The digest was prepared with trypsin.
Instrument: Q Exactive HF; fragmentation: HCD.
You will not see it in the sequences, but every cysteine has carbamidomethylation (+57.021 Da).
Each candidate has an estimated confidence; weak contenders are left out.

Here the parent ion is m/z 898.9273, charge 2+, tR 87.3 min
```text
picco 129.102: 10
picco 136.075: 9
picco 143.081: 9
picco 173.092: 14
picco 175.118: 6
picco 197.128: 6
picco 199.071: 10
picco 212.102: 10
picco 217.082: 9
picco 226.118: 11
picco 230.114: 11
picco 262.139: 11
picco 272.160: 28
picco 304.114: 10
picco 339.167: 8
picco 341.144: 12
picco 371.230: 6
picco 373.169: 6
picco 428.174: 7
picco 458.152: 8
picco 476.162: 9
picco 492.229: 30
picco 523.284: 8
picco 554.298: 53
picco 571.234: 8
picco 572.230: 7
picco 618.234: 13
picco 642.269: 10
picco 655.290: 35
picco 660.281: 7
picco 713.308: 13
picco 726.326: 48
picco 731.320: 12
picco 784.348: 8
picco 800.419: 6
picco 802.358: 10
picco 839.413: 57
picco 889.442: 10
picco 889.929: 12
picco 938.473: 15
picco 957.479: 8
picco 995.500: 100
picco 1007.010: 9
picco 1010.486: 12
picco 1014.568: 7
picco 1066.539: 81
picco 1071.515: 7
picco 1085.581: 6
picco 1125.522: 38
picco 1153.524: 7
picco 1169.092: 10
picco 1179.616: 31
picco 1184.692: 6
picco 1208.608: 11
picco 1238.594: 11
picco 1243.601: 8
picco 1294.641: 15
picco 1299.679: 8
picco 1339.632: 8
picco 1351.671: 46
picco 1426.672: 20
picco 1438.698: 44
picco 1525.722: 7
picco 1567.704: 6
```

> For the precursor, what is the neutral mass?
The value is 1795.840 Da, the product of (m/z − 1.00728) and 2.

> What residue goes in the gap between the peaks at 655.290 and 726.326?
That is a gap of 71.036, so it matches alanine (A) (residue mass 71.037).

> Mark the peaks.
y2 (262.139) | y4 (492.229) | y5 (655.290) | y6 (726.326) | y7 (839.413) | y8 (938.473) | y9 (995.500) | y10 (1066.539) | y11 (1179.616) | y12 (1294.641) | y13 (1351.671) | y14 (1438.698) | b2 (143.081) | b3 (230.114) | b7 (618.234) | b8 (731.320) | b9 (802.358) | y1-H2O (129.102) | y3-H2O (373.169) | b3-H2O (212.102) | b4-H2O (341.144) | b5-H2O (428.174) | b8-H2O (713.308) | b9-H2O (784.348) | parent-H2O++ (889.929) | int. SE-H2O (199.071) | int. SE (217.082) | int. SES (304.114) | imm Y (136.075)

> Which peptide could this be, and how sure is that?
1. AASESGDLAGVLAYTEDK, probability 90%

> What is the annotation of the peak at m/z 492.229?
The ion observed at m/z 492.229 is y4. It represents the last 4 residues (TEDK), charge 1+.